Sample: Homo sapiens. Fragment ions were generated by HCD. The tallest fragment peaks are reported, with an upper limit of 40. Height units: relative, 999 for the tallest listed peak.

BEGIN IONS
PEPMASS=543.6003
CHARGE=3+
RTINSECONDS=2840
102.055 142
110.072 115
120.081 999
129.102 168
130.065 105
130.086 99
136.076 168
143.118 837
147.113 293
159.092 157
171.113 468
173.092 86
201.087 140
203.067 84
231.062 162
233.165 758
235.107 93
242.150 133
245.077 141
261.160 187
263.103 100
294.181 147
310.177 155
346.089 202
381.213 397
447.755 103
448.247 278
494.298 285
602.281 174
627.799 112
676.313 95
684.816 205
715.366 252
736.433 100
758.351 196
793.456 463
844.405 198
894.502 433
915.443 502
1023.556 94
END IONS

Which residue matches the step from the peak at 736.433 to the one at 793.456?
Taking the difference yields 57.023, in agreement with glycine (G), residue mass 57.021.

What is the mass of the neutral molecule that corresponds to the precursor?
Neutral mass = 3 × (m/z − 1.00728) = 1627.779 Da.

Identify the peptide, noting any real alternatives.
LFDDDETGKISFKN
Posterior probability: 0.99

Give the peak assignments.
- 102.055: Imm-E
- 120.081: Imm-F
- 233.165: a2
- 261.160: b2
- 346.089: internal-DDD
- 447.755: y8^2+
- 602.281: b11-18^2+
- 676.313: b12-17^2+
- 684.816: b12^2+
- 736.433: y6
- 758.351: y13^2+
- 793.456: y7
- 894.502: y8
- 1023.556: y9

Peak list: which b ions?
b2 and b12.

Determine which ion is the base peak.
The peak at m/z 120.081 is the ion Imm-F, which here means the immonium ion of phenylalanine.

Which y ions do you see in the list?
y6, y7, y8, y9 and y13.